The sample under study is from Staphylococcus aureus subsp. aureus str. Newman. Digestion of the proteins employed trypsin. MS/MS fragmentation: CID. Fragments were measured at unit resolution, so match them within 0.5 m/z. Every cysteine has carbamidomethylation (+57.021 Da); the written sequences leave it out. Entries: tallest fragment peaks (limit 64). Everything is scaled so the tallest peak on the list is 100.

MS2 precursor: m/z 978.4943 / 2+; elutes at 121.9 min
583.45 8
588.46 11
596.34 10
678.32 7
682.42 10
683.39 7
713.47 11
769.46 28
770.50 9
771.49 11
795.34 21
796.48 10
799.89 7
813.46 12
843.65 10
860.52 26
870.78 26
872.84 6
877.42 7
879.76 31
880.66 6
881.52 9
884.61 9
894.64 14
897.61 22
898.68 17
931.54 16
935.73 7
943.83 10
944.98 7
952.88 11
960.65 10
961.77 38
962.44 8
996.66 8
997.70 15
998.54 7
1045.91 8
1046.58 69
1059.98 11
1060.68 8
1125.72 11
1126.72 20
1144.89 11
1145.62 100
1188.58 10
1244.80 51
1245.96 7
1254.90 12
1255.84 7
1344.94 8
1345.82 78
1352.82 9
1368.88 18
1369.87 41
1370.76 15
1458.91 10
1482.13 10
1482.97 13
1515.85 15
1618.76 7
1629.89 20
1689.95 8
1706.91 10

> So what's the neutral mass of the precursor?
The neutral mass is 1954.974 Da, from (m/z − 1.00728) × 2.

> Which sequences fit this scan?
AQQFINEEVQSVEDAIK(+8) (confidence 99%)

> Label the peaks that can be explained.
y5 = 583.45 | b5 = 588.46 | y6 = 682.42 | y7 = 769.46 | y7 13C = 770.50 | b7-18 = 813.46 | y8 = 897.61 | b8 = 960.65 | y9 = 996.66 | y10 = 1125.72 | y11 = 1254.90 | y11 13C = 1255.84 | y12 = 1368.88 | y13 = 1482.13

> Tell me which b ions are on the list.
b5 and b8.

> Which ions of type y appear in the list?
y5, y6, y7, y8, y9, y10, y11, y12 and y13.